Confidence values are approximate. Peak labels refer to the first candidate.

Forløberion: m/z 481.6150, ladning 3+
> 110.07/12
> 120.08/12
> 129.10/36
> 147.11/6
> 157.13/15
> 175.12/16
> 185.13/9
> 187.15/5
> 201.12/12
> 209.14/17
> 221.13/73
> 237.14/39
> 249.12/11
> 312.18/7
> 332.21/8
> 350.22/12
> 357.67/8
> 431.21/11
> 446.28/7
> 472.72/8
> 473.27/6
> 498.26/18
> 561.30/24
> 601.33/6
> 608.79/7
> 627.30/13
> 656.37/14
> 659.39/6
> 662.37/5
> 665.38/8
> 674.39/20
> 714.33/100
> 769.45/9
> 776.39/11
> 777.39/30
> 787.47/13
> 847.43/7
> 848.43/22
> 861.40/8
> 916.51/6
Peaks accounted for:
* 147.11 = y1 +K
* 446.28 = y4 +NGK
* 561.30 = y5 +D
* 674.39 = y6 +I
* 787.47 = y7 +L
* 916.51 = y8 +E
* 601.33 = y11²⁺ +ADV
* 665.38 = y12²⁺ +K
* 656.37 = b6
* 769.45 = b7 +L
* 129.10 = y1-H2O
Peptide call: IKADVELIDNGKK - 98%
PTMs: none; Calculated mass: 1441.8140 Da; Backbone bonds with an ion: 8 of 12

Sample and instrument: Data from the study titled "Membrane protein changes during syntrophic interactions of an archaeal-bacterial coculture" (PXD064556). Species listed for the study: Nitratidesulfovibrio vulgaris str. Hildenborough and Methanococcus maripaludis S2. Experimental condition: material: whole cells; medium: CCMA medium, anaerobic, 37 °C; time: stationary phase. The peptides come from proteins digested with trypsin. Measured on Orbitrap Exploris 480 (HCD).